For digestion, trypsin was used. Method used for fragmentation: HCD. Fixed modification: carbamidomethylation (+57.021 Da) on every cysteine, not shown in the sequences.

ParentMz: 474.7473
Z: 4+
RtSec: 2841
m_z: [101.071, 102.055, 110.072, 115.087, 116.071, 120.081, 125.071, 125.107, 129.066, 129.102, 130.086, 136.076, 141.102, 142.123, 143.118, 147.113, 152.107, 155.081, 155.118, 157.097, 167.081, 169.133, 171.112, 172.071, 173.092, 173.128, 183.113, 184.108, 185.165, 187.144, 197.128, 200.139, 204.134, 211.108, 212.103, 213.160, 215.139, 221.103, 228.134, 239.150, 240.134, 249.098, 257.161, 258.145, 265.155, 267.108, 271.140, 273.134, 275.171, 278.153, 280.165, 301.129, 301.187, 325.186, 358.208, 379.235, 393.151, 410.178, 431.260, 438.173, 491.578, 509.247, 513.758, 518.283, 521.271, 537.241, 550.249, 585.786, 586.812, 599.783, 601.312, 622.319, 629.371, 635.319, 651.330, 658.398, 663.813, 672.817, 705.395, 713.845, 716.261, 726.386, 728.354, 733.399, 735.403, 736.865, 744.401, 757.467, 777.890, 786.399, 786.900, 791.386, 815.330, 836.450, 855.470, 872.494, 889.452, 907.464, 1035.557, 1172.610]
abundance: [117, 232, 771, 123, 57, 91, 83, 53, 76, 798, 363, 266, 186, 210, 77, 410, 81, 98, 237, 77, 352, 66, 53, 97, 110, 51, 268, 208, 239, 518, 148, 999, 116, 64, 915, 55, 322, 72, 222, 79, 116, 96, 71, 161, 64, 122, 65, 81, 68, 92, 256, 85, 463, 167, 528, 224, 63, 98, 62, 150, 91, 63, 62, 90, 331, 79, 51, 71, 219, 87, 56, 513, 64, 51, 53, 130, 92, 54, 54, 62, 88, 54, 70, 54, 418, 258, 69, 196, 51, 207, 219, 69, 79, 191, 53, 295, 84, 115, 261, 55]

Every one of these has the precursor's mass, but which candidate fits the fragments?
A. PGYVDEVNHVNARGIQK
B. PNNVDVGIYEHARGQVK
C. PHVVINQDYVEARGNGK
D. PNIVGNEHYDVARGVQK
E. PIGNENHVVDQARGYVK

D fits best. Matched b and y ions by option: 3 for A, 4 for B, 2 for C, 17 for D and 3 for E.

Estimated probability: 99%
Fragment annotation: {"y1": 147.113, "y2": 275.171, "y4": 431.260, "y6": 658.398, "y7": 757.467, "y7++": 379.235, "y8": 872.494, "y9": 1035.557, "y9++": 518.283, "y10": 1172.610, "y10++": 586.812, "y11++": 651.330, "y13++": 736.865, "y13+++": 491.578, "y14++": 786.399, "b2": 212.103, "b3": 325.186, "y1-H2O": 129.102, "y1-NH3": 130.086, "y2-H2O": 257.161, "y2-NH3": 258.145, "y8-NH3": 855.470, "y13-NH3++": 728.354, "y14-NH3++": 777.890, "a2": 184.108, "internal VGN": 271.140, "internal GNEH": 438.173, "Imm-Q": 101.071, "Imm-E": 102.055, "Imm-H": 110.072, "Imm-Y": 136.076, "y14++ isotope": 786.900}